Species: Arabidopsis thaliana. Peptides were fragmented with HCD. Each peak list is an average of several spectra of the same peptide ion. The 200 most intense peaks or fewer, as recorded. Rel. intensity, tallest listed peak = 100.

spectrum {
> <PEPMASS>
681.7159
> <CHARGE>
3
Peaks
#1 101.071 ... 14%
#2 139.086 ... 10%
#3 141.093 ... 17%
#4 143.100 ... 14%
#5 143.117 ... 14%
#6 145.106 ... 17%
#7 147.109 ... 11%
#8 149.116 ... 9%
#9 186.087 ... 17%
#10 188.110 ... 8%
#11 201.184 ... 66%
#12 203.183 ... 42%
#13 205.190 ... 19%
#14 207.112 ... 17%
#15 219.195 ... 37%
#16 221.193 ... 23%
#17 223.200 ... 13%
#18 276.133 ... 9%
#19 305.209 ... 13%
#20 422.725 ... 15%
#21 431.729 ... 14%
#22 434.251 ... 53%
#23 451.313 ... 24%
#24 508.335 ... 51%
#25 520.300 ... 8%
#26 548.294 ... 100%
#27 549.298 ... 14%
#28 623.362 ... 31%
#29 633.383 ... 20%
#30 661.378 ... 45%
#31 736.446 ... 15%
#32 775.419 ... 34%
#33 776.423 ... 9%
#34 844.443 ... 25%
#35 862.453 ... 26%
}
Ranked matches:
1) (+304.21)-ENINSFQGLLDGK(+304.21) (prob. 0.99)
Elemental formula: C76[13C]14H147N23[15N]2O28 | Matched intensity: 59% | Cleavages seen: 9 of 12 | Residues the ladder does not order: F6-L9
Interpreted peaks: y1 = 451.313; y2 = 508.335; y3 = 623.362; y4 = 736.446; b1 = 434.251; b2 = 548.294; b3 = 661.378; b4 = 775.419; b5 = 862.453; b5-H2O = 844.443; a2 = 520.300; a3 = 633.383; internal QG = 186.087; internal FQ = 276.133; imm Q = 101.071; intact tag = 305.209; b2 13C = 549.298; b4 13C = 776.423